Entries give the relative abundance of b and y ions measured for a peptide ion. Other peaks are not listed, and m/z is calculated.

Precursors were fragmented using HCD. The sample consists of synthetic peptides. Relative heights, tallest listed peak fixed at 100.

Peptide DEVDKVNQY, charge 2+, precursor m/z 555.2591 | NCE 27
182.081  20 <y1>; 245.077  100 <b2>; 310.140  6 <y2>; 344.145  8 <b3>; 400.693  2 <b7^2>;
424.183  6 <y3>; 433.224  2 <y7^2>; 459.172  4 <b4>; 464.722  4 <b8^2>; 523.251  2 <y4>;
587.267  3 <b5>; 651.346  6 <y5>; 686.336  9 <b6>; 766.373  31 <y6>; 800.378  11 <b7>;
865.441  36 <y7>; 928.437  8 <b8>

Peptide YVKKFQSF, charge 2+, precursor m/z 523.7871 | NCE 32
166.086  39 <y1>; 253.118  43 <y2>; 263.139  21 <b2>; 381.177  3 <y3>; 391.234  1 <b3>;
392.721  9 <y6^2>; 441.248  4 <b7^2>; 442.255  20 <y7^2>; 519.329  4 <b4>; 528.245  4 <y4>;
656.340  23 <y5>; 666.397  4 <b5>; 784.435  100 <y6>; 794.456  8 <b6>; 881.488  2 <b7>;
883.504  17 <y7>

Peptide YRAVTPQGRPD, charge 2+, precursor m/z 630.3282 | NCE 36
231.098  82 <y2>; 296.166  2 <b5^2>; 320.172  27 <b2>; 335.169  5 <y6^2>; 344.692  3 <b6^2>;
385.693  2 <y7^2>; 387.199  2 <y3>; 391.209  9 <b3>; 408.722  2 <b7^2>; 444.220  9 <y4>;
490.277  15 <b4>; 515.283  100 <b9^2>; 548.797  11 <y10^2>; 563.809  19 <b10^2>; 591.325  50 <b5>;
669.331  82 <y6>; 770.379  46 <y7>; 816.436  23 <b7>; 869.448  31 <y8>; 873.458  13 <b8>;
940.485  96 <y9>

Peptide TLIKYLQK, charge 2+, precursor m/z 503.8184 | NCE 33
147.113  33 <y1>; 215.139  75 <b2>; 275.171  17 <y2>; 328.223  7 <b3>; 340.211  5 <y5^2>;
388.255  20 <y3>; 396.753  22 <y6^2>; 453.295  13 <y7^2>; 456.318  4 <b4>; 551.319  51 <y4>;
619.381  13 <b5>; 679.414  64 <y5>; 732.465  11 <b6>; 792.498  100 <y6>; 860.524  2 <b7>;
905.582  6 <y7>

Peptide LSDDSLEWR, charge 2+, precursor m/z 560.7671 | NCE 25
175.119  6 <y1>; 201.123  44 <b2>; 316.150  6 <b3>; 361.198  20 <y2>; 431.177  10 <b4>;
460.709  2 <y7^2>; 490.241  21 <y3>; 504.225  5 <y8^2>; 518.209  5 <b5>; 603.325  17 <y4>;
631.293  2 <b6>; 690.357  29 <y5>; 760.336  2 <b7>; 805.384  28 <y6>; 920.411  100 <y7>;
1007.443  89 <y8>